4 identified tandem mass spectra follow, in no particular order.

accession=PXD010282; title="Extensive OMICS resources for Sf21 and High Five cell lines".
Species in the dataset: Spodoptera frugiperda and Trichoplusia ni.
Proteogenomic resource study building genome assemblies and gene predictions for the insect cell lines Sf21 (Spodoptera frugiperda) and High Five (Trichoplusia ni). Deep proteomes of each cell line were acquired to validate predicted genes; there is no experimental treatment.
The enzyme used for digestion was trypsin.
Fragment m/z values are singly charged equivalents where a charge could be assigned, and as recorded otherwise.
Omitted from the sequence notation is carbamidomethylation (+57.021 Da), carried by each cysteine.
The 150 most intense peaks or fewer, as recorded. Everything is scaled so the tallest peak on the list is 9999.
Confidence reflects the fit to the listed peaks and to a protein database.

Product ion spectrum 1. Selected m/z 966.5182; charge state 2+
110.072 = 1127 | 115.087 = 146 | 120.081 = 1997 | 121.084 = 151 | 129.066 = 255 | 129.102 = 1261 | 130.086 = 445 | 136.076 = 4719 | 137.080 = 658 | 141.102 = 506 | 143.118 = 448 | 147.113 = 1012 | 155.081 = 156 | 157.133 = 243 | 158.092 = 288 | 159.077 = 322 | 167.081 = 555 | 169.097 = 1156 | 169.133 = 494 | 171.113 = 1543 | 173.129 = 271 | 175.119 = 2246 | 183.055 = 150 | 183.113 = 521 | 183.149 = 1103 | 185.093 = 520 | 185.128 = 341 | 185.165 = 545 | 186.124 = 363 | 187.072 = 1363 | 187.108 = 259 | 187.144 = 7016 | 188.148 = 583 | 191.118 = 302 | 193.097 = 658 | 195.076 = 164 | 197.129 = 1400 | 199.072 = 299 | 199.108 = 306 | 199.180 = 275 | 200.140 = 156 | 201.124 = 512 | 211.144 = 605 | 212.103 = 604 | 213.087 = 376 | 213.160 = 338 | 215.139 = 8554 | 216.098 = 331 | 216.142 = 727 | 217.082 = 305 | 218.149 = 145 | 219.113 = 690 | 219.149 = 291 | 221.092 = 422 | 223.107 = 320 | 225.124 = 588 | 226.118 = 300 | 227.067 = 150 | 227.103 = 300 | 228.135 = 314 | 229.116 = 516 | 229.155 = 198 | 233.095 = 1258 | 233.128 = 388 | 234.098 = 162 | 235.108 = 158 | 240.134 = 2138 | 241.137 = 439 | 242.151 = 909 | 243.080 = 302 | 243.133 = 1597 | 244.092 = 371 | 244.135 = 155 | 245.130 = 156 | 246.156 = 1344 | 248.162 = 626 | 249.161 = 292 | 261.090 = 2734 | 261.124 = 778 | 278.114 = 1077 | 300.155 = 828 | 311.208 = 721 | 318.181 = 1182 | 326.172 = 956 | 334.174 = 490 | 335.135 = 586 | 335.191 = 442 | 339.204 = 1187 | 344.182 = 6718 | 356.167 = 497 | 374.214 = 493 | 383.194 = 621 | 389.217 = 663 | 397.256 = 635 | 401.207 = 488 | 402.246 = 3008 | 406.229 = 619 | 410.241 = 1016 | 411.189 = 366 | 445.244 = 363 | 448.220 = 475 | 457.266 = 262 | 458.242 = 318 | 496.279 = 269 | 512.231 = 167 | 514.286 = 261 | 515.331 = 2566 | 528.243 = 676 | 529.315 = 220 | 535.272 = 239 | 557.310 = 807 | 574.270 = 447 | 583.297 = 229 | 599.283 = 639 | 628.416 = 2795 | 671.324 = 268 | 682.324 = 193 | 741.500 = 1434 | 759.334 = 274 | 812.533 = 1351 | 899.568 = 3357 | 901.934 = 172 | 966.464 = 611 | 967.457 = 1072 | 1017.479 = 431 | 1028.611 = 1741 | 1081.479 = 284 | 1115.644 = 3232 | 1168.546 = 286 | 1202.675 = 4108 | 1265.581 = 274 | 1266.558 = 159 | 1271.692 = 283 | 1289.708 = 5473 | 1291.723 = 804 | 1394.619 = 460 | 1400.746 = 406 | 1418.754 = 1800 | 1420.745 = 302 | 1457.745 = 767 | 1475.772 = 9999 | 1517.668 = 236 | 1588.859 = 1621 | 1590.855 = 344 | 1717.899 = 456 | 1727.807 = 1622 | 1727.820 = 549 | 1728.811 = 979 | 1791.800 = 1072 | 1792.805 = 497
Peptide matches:
#1 TIELGRGERADFILDAR: 0.90
Chemical formula: C83H138N26O27 | Calculated monoisotopic mass: 1931.0225 Da | Mass error: -0.3 ppm | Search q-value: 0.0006 | Observed mass: 1931.022 Da
What each peak is: 1475.772 y13, 215.139 b2, 187.144 a2, 344.182 b3, 175.119 y1, 120.081 Imm-F, 1418.754 y12, 1588.859 y14, 197.129 b2-H2O, 246.156 y2, 326.172 b3-H2O, 300.155 int ELG, 216.142 b2 isotope, 188.148 a2 isotope, 1717.899 y15, 1400.746 y12-H2O, 158.092 y1-NH3, 496.279 b5-H2O, 457.266 b4, 514.286 b5, 121.084 Imm-F isotope

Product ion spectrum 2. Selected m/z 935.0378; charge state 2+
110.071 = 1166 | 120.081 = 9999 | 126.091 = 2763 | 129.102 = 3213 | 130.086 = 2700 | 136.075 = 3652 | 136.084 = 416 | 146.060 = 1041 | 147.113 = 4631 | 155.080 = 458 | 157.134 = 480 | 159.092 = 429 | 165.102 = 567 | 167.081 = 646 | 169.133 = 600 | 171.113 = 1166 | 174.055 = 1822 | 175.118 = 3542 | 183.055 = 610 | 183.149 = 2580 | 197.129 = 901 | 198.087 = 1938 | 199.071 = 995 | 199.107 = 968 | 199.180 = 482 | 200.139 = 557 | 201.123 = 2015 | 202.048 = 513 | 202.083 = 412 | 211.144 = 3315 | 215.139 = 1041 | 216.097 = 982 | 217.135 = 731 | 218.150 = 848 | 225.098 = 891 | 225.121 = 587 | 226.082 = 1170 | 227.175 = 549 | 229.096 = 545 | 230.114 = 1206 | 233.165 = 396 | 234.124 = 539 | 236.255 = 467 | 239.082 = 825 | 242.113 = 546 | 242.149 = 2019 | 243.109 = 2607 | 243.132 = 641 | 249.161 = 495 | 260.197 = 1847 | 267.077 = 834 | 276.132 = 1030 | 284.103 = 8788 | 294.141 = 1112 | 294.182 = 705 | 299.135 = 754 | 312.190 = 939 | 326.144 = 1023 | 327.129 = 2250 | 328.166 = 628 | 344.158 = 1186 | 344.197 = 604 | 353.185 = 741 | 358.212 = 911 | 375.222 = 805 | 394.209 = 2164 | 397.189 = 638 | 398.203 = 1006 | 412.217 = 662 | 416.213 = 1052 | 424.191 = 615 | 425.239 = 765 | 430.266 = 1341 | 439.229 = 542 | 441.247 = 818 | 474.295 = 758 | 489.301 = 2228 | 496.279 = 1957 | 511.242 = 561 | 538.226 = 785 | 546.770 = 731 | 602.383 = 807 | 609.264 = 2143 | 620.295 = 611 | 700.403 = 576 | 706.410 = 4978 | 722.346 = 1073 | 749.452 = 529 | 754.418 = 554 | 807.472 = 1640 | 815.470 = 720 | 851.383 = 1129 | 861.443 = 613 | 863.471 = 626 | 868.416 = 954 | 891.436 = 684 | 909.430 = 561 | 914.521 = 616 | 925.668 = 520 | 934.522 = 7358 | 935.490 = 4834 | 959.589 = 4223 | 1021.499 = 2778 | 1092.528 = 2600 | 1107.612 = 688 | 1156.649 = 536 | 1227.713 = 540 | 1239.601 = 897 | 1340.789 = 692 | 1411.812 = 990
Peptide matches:
#1 IGASSLLAELVNNIVVEK: 0.90
Chemical formula: C83H145N21O27 | Calculated monoisotopic mass: 1868.0619 Da | Mass error: -0.4 ppm | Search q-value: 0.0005 | Observed mass: 1868.061 Da
What each peak is: 147.113 y1, 129.102 y1-H2O, 130.086 y1-NH3, 242.149 b3, 171.113 b2, 416.213 b5, 398.203 b5-H2O, 375.222 y3, 474.295 y4, 815.470 y7, 1340.789 y12, 914.521 y8, 1227.713 y11, 1156.649 y10

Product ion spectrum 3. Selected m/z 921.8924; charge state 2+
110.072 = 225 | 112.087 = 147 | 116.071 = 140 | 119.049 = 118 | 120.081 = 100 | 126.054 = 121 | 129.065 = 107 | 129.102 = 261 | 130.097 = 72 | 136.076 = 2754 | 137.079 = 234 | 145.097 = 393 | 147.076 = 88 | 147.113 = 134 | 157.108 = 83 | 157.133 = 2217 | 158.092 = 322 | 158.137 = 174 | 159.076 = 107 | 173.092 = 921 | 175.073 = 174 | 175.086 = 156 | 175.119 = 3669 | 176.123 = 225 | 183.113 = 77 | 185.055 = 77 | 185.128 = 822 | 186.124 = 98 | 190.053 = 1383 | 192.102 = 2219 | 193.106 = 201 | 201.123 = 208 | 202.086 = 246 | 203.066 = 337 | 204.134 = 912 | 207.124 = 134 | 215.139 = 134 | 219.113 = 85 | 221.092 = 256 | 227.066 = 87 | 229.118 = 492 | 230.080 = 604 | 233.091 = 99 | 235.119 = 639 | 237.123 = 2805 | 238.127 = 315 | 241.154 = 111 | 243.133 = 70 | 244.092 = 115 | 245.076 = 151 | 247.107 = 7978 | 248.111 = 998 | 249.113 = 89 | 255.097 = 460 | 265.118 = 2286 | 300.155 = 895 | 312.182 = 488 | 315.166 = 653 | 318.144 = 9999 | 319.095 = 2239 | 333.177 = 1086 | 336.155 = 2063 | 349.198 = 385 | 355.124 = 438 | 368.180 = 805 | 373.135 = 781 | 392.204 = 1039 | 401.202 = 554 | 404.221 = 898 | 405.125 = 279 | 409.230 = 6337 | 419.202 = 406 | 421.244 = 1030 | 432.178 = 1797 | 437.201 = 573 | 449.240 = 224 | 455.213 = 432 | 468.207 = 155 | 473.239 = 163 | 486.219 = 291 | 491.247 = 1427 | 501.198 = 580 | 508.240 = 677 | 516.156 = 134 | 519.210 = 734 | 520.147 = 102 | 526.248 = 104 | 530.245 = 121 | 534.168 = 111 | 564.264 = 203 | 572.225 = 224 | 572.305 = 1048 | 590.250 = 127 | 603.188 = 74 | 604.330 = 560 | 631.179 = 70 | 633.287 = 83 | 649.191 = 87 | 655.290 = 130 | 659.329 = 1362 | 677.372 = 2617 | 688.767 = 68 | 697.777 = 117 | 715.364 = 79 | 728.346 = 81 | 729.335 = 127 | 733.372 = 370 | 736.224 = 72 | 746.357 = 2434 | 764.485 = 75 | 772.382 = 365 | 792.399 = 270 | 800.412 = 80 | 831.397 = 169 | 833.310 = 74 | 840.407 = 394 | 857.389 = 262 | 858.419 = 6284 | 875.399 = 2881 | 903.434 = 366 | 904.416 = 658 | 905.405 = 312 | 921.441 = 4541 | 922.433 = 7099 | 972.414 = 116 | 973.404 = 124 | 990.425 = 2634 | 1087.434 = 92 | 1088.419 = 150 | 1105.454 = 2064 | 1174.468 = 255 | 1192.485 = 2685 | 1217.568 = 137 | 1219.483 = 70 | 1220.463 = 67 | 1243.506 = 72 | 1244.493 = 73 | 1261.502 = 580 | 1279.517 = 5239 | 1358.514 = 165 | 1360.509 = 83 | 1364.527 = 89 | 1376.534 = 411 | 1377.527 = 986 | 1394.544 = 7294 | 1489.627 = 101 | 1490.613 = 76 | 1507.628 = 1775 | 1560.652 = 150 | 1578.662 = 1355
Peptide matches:
#1 YTAIDSSDDESSYPHR: 0.99
Chemical formula: C77H111N21O32 | Calculated monoisotopic mass: 1841.7704 Da | Mass error: -0.1 ppm | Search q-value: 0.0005 | Observed mass: 1841.770 Da
What each peak is: 318.144 b3-H2O, 247.107 b2-H2O, 1394.544 y12, 409.230 y3, 1279.517 y11, 175.119 y1, 875.399 y7, 237.123 a2, 136.076 Imm-Y, 1192.485 y10, 990.425 y8, 746.357 y6, 265.118 b2, 157.133 int AI-CO, 1105.454 y9, 336.155 b3, 1507.628 y13, 659.329 y5, 1578.662 y14, 392.204 y3-NH3, 421.244 a4, 248.111 b2-H2O isotope, 1377.527 y12-NH3, 173.092 int TA, 300.155 int AID, 185.128 int AI, 235.119 int PH, 1261.502 y11-H2O, 401.202 int TAID, 229.118 int ID, 1376.534 y12-H2O, 145.097 int TA-CO, 203.066 int DS, 158.092 y1-NH3, 238.127 a2 isotope, 405.125 int DSSD, 857.389 y7-H2O, 1174.468 y10-H2O, 137.079 Imm-Y isotope, 176.123 y1 isotope, 110.072 Imm-H, 449.240 b4, 201.123 int ID-CO, 564.264 b5, 158.137 int AI-CO isotope, 245.076 int DE, 1088.419 y9-NH3, 1560.652 y14-H2O, 112.087 Imm-R-NH3, 207.124 int PH-CO, 729.335 y6-NH3, 973.404 y8-NH3, 697.777 y12++, 972.414 y8-H2O, 1489.627 y13-H2O, 1087.434 y9-H2O, 249.113 b2-H2O 2nd isotope, 227.066 int DE-H2O, 157.108 y1-H2O, 633.287 b6-H2O, 728.346 y6-H2O, 185.055 int DS-H2O, 688.767 y12-H2O++

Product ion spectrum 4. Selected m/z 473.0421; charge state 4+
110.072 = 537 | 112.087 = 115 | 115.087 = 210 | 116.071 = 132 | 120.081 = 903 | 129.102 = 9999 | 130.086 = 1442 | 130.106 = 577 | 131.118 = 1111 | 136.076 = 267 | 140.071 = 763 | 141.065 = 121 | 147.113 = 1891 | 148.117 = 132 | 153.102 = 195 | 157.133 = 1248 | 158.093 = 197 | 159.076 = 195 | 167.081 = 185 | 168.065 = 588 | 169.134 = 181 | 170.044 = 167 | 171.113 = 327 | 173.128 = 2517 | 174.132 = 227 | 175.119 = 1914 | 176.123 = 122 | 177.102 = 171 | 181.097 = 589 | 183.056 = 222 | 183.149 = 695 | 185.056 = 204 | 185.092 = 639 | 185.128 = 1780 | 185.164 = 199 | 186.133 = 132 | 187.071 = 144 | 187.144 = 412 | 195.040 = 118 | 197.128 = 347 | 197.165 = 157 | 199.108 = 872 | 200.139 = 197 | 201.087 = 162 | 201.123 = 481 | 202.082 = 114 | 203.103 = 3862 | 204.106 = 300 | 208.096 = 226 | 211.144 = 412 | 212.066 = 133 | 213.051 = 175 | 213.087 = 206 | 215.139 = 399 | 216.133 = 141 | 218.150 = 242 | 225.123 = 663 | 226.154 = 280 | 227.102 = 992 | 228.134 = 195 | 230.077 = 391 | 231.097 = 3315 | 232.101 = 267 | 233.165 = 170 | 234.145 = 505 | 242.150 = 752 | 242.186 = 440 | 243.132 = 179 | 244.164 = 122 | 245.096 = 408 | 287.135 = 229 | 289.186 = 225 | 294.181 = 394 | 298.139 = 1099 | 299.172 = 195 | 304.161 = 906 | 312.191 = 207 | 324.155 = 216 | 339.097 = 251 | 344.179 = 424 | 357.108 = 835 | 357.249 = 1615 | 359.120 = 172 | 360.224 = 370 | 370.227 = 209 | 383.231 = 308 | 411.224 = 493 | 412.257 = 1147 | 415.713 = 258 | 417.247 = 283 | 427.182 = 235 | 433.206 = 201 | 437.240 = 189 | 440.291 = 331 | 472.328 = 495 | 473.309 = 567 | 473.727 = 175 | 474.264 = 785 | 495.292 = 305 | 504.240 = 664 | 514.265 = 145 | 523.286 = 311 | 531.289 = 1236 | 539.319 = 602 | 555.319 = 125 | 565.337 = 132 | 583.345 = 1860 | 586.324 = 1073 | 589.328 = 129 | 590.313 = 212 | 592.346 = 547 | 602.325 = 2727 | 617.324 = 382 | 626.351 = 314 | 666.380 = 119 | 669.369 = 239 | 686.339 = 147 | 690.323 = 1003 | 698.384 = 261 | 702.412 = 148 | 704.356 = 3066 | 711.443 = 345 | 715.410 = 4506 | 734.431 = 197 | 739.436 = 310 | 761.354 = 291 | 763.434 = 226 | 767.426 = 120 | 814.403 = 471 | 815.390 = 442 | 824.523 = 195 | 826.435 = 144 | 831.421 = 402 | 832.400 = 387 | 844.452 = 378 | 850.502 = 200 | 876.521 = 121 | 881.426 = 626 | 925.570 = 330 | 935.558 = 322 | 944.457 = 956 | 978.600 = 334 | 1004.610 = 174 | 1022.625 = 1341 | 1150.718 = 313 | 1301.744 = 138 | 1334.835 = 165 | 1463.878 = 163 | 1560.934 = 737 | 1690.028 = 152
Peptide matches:
#1 SLKPEAIKPTLKPEPIK: 0.99
Chemical formula: C88H153N21O24 | Calculated monoisotopic mass: 1888.1397 Da | Mass error: -0.2 ppm | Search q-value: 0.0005 | Observed mass: 1888.139 Da
What each peak is: 129.102 y1-H2O, 173.128 a2, 147.113 y1, 583.345 y5, 357.249 y3, 130.086 y1-NH3, 1022.625 y9, 1560.934 y14, 130.106 y1-H2O isotope, 201.123 b2, 242.186 y2-H2O, 711.443 y6, 925.570 y8, 626.351 b6, 1150.718 y10, 739.436 b7, 174.132 a2 isotope, 312.191 b3-NH3, 850.502 b8-NH3, 824.523 y7, 1004.610 y9-H2O, 1334.835 y12, 1463.878 y13, 565.337 y5-H2O, 148.117 y1 isotope, 555.319 b5